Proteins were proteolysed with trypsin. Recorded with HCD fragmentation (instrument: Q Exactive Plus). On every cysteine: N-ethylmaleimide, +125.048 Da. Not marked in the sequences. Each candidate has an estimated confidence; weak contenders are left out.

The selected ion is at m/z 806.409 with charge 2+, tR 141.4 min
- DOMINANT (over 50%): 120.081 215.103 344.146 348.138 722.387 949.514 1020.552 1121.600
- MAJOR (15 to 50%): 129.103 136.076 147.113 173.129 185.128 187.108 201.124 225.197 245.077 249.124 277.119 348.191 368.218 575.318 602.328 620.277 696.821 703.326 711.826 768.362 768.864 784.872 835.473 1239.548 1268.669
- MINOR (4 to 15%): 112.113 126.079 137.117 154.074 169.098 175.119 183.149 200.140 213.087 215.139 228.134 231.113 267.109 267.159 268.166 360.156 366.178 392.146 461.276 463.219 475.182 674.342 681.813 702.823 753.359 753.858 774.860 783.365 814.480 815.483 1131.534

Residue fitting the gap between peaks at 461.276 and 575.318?
Taking the difference yields 114.042, in agreement with asparagine (N), residue mass 114.043.

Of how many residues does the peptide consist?
13 residues in total.

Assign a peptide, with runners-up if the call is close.
VDEFTANLFNIYR[Label:13C(6)15N(4)] [99%]

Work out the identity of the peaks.
1121.600: y9 | 722.387: y5 | 949.514: y7 | 1020.552: y8 | 120.081: Imm-F | 215.103: b2 | 344.146: b3 | 1268.669: y10 | 348.191: y2 | 575.318: y4 | 835.473: y6 | 136.076: Imm-Y | 185.128: y1 | 245.077: DE internal | 187.108: a2 | 249.124: FT internal | 277.119: EF internal | 392.146: DEF internal | 461.276: y3 | 200.140: NL-CO internal | 228.134: NL internal | 231.113: FT-H2O internal

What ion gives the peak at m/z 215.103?
That's b2 at m/z 215.103, in other words the first 2 residues (VD), charge 1+.

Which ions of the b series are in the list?
b2 and b3.